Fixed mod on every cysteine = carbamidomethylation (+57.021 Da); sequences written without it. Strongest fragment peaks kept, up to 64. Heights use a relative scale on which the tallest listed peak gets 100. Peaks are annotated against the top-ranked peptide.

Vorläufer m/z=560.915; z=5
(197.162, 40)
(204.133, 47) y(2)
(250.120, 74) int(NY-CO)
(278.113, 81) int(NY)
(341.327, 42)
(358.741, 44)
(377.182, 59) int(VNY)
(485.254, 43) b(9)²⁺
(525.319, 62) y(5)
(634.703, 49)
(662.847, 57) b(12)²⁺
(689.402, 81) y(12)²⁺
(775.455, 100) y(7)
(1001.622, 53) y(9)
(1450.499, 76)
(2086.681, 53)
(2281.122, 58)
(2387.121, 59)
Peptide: KGDESNKPLLNQVNYVLLHLHLAGK
ID confidence: 0.90
Lower-ranked matches: n/a
PTMs: none | Molecular formula: C126H206N36O36 | Explained intensity: 61% | Bond coverage: 7 of 24 | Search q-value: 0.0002 | Organism: Nitrososphaera viennensis | Observed mass: 2799.539 Da | Order taken from the database: K1-L9, L10-Q12, N14-V16, H19-L20, H21-A23, G24-K25

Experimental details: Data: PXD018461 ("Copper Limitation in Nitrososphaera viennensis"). The material is from Nitrososphaera viennensis EN76. Sample details: strain: EN76; material: cells; treatment: copper limitation (TETA chelator); time: 13 days; extract: TRIzol protein extract. Digestion: trypsin. The experiment used Q Exactive Plus as its mass spectrometer. Fragment peaks have been charge-reduced to 1+ wherever their charge could be determined.